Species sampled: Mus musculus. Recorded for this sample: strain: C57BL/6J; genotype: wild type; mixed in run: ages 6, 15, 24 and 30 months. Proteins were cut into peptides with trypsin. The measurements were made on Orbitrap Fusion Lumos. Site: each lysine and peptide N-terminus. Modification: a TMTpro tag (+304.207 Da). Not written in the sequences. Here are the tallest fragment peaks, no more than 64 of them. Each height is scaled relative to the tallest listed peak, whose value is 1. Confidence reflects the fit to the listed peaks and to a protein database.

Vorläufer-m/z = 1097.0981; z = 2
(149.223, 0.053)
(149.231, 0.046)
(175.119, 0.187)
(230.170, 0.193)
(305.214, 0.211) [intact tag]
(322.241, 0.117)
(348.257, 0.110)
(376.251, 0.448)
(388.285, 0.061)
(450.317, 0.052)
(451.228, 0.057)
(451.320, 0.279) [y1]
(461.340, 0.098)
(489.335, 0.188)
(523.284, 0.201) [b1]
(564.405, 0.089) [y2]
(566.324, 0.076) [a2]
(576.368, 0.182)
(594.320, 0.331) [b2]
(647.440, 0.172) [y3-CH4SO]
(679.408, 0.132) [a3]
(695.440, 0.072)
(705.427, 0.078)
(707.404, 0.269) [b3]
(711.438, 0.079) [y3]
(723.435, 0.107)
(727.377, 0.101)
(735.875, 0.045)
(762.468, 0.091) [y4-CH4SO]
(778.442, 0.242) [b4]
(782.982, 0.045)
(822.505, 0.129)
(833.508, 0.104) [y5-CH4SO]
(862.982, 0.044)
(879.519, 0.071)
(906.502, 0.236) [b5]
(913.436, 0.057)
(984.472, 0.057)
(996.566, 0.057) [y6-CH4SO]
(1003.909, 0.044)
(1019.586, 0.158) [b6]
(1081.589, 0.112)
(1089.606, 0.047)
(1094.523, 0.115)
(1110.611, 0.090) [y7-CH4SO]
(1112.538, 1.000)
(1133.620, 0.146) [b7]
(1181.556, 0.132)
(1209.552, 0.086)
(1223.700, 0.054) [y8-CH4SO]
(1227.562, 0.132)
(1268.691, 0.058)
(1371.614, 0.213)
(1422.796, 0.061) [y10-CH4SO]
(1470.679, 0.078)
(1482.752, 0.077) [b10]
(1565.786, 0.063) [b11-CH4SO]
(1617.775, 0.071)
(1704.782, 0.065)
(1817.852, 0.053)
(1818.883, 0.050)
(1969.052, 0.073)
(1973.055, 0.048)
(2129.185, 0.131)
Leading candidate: W[Dioxidation]AIAQLNYADM[Oxidation]LK
Estimated confidence: 90%
Modifications: dioxidation on W1 and oxidation on M11
Molecular formula: C87[13C]14H159N19[15N]4O28S
Share of listed intensity explained: 39%
From protein: Cytoplasmic dynein 1 heavy chain 1 (Dync1h1, Q9JHU4)
Position in protein: 3393-3405
Species: Mus musculus
Order taken from the database: Y8-D10